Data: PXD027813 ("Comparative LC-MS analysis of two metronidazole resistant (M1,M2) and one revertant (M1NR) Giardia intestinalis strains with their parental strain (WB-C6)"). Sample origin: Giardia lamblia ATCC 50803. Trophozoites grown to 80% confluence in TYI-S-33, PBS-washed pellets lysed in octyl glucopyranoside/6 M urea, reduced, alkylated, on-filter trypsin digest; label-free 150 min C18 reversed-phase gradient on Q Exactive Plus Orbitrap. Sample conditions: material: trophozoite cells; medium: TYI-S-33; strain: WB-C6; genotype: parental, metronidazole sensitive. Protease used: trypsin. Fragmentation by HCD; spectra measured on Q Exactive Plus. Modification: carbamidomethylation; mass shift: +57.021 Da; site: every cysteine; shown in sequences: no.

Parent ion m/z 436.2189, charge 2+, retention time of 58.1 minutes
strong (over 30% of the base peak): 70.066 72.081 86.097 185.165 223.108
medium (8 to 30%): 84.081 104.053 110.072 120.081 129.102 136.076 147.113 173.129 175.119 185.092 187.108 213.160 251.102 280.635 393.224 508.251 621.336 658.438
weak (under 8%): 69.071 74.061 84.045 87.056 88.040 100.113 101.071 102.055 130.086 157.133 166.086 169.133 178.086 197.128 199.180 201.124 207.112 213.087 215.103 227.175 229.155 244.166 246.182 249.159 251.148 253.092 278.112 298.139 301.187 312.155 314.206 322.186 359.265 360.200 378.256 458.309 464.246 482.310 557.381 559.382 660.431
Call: SYIDAFR (confidence 0.99)
PTMs: none; Molecular formula: C40H58N10O12; Theoretical neutral mass: 870.4236 Da; Bonds covered: 5 of 6; Protein's organism: Giardia intestinalis; Neutral mass: 870.423 Da
Explained peaks: [(86.097, "L/I immonium"), (88.040, "D immonium"), (120.081, "F immonium"), (136.076, "Y immonium"), (175.119, "y1+"), (223.108, "a2+"), (251.102, "b2+"), (322.186, "y2+"), (393.224, "y3+"), (508.251, "y4+"), (621.336, "y5+")]